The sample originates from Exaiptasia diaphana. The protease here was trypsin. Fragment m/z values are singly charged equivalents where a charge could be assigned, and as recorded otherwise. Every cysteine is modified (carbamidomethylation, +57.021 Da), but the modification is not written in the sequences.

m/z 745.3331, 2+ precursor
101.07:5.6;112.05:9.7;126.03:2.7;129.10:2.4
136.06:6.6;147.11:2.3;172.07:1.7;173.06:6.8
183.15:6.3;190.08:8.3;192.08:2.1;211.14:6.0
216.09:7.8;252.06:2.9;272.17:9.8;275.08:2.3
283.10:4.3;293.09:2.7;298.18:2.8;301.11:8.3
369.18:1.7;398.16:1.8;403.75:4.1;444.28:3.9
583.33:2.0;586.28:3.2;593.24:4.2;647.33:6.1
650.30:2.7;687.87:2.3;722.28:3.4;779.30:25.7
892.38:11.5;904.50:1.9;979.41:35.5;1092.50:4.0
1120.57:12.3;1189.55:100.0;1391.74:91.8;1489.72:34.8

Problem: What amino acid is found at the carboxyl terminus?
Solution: Lysine, symbol K.

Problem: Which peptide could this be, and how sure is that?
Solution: {"DGQPLSLGEGCNDK": "confident"}

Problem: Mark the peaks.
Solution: 101.07 -> Q immonium; 129.10 -> y1-H2O; 147.11 -> y1; 173.06 -> b2; 183.15 -> PL-CO internal; 211.14 -> PL internal; 275.08 -> CN internal; 283.10 -> b3-H2O; 298.18 -> PLS internal; 301.11 -> b3; 398.16 -> b4; 586.28 -> y11-H2O^2+; 593.24 -> y5; 650.30 -> y12-H2O^2+; 722.28 -> y6; 779.30 -> y7; 892.38 -> y8; 979.41 -> y9; 1092.50 -> y10; 1189.55 -> y11